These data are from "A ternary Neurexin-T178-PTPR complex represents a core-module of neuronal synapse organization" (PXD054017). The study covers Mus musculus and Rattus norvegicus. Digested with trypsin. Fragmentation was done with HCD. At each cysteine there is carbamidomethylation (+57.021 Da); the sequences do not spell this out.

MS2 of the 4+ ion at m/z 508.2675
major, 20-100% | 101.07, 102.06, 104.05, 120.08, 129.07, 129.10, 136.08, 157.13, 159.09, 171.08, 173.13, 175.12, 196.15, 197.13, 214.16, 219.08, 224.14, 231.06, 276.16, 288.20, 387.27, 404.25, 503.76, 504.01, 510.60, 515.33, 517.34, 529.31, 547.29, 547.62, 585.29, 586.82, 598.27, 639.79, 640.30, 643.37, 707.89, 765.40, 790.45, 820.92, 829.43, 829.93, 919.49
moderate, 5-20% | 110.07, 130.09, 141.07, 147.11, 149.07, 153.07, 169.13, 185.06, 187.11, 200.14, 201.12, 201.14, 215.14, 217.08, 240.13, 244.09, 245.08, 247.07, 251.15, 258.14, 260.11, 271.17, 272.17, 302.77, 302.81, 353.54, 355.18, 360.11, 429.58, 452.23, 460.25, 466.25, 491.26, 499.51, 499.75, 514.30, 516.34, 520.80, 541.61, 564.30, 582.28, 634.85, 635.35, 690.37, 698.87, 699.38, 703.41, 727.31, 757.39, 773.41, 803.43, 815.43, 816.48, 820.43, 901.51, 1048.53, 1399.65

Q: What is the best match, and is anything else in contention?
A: QLMQDELDRKEEQVLR
Confidence: 0.99

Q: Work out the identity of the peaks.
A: y_1 175.12, y_2 288.20, y_3 387.27, y_4 515.33, y_6 773.41, y_7 901.51, y_8²⁺ 529.31, y_9²⁺ 586.82, y_10²⁺ 643.37, y_11²⁺ 707.89, y_12²⁺ 765.40, y_12³⁺ 510.60, y_13²⁺ 829.43, y_2-NH3 271.17, y_8-NH3²⁺ 520.80, y_10-NH3²⁺ 634.85, y_11-H2O²⁺ 698.87, y_11-NH3²⁺ 699.38, y_13-H2O²⁺ 820.43, y_13-NH3²⁺ 820.92, b_2-H2O 224.14, b_3-H2O 355.18, b_5-H2O 598.27, b_6-H2O 727.31, a_1 101.07, a_2 214.16, prec-H2O⁴⁺ 503.76, prec-NH3⁴⁺ 504.01, imm(E) 102.06, imm(M) 104.05, y_10-NH3²⁺+i 635.35, y_13²⁺+i 829.93